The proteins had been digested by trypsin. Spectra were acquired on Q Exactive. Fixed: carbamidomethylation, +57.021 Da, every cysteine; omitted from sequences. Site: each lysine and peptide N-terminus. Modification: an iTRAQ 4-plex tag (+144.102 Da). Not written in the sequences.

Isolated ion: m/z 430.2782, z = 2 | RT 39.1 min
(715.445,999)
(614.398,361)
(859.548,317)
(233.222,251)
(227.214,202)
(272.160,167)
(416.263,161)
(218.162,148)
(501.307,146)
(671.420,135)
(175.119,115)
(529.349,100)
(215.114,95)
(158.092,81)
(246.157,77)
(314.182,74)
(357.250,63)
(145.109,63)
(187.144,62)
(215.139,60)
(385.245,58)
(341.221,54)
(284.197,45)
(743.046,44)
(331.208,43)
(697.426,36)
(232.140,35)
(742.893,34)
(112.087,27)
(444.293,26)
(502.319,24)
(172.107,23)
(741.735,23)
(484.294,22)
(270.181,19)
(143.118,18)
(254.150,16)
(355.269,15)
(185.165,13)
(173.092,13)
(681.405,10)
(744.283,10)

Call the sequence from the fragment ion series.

Neutral mass 858.542 Da (precursor m/z 430.2782, 2+).

Start at 19.018 (water plus a proton) and follow the y series from the C-terminus:
y1 175.119: +156.101 = R
y2 232.140: +57.021 = G
y3 331.208: +99.068 = V
y4 444.293: +113.085 = L/I
y6 614.398: +170.105 = possibly A + V, or G + L/I (order not shown)
The whole peptide (MH+) lies 245.15 above the last y ion, matching T with the terminal +144.10

b series, reading in from the N-terminus, initial value a proton (1.007):
b1 246.157: +245.150 = T with the terminal +144.10
b3 416.263: +170.106 = possibly A + V, or G + L/I (order not shown)
b4 529.349: +113.086 = L/I
Delta (MH+ - H2O - last b): 312.19 = possibly R + R

That gives T<gap 170.106>LVGR; these steps do not settle the rest. Each L may be isoleucine.

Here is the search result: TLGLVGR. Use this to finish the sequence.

Gap 170.106 -> LG (170.106)
The whole peptide comes to 858.541 Da, against 858.542 measured.

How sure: very high, 99%
Peak assignments:
- 112.087: imm(R-NH3)
- 145.109: tag ion
- 158.092: y1-NH3
- 175.119: y1
- 215.114: y2-NH3
- 218.162: a1
- 232.140: y2
- 246.157: b1
- 270.181: int GLV
- 284.197: int LGL
- 314.182: y3-NH3
- 331.208: y3
- 416.263: b3
- 444.293: y4
- 529.349: b4
- 614.398: y6
- 859.548: parent